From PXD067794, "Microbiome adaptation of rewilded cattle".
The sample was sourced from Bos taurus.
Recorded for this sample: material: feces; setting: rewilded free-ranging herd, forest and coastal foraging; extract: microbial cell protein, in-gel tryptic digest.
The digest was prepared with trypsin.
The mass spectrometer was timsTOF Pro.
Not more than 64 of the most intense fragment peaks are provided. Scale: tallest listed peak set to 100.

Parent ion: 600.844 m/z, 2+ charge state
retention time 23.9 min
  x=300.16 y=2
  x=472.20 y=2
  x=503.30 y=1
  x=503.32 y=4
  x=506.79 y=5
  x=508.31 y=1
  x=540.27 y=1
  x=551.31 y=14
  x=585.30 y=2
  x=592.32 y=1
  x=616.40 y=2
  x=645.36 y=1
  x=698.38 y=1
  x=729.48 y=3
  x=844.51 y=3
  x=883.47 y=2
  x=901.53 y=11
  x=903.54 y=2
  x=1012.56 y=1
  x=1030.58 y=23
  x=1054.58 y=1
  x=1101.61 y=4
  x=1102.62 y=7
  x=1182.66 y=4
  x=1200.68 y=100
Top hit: EINDLLVKEK - 90%
Calculated mass: 1199.6762 Da
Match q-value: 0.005
From protein: Basal body-orientation factor 1 (BBOF1, A0ABI0P3Z8)
Position in protein: 271-280
Protein's organism: Bos taurus
Interpreted peaks:
m/z 472.20: b4
m/z 503.32: y4
m/z 585.30: b5
m/z 616.40: y5
m/z 698.38: b6
m/z 729.48: y6
m/z 844.51: y7
m/z 1054.58: b9
m/z 1200.68: parent